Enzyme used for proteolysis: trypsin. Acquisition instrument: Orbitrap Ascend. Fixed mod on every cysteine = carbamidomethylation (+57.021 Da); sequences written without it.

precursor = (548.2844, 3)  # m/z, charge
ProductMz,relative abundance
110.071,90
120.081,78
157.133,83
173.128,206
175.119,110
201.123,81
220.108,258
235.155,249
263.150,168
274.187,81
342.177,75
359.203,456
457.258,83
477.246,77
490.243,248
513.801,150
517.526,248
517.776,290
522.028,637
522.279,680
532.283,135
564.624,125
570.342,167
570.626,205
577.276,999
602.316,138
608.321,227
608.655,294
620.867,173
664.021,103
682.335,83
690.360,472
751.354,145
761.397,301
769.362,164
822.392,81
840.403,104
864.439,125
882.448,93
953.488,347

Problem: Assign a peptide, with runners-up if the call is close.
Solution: GCHTLLSLALSMPSR
Confidence: 99%

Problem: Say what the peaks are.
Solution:
immonium H 110.071
internal LS-CO 173.128
y1 175.119
internal LS 201.123
y3-NH3 342.177
y3 359.203
b9²⁺ 477.246
y4 490.243
y5 577.276
b6 682.335
y6 690.360
b7-H2O 751.354
y7 761.397
b7 769.362
b8-H2O 864.439
b8 882.448
b9 953.488

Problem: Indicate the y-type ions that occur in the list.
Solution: y1, y3, y4, y5, y6 and y7.